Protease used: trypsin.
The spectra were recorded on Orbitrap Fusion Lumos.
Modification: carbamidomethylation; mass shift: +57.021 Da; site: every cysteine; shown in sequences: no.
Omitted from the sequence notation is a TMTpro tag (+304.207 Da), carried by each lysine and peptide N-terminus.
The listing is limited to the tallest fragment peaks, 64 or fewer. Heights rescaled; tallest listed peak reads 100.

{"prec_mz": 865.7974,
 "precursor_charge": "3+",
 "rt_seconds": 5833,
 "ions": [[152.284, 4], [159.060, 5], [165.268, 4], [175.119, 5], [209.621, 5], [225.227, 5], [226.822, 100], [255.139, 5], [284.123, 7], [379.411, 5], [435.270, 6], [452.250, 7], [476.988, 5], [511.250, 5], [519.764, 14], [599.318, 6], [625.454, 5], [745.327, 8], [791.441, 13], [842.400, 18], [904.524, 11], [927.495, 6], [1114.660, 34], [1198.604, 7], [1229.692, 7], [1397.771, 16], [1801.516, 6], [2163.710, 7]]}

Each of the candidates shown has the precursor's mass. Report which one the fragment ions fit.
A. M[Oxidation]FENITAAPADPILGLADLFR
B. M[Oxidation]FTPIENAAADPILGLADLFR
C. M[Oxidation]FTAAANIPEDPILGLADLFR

Selected: A, M[Oxidation]FENITAAPADPILGLADLFR. Matching b and y ions: 11 for A, 8 for B and 8 for C.

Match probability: 99%
Labelled peaks:
  175.119 y1
  435.270 y3
  791.441 y7
  904.524 y8
  1114.660 y10
  1229.692 y11
  1397.771 y13
  452.250 b1
  599.318 b2
  842.400 b4
  1198.604 b8
  284.123 PAD internal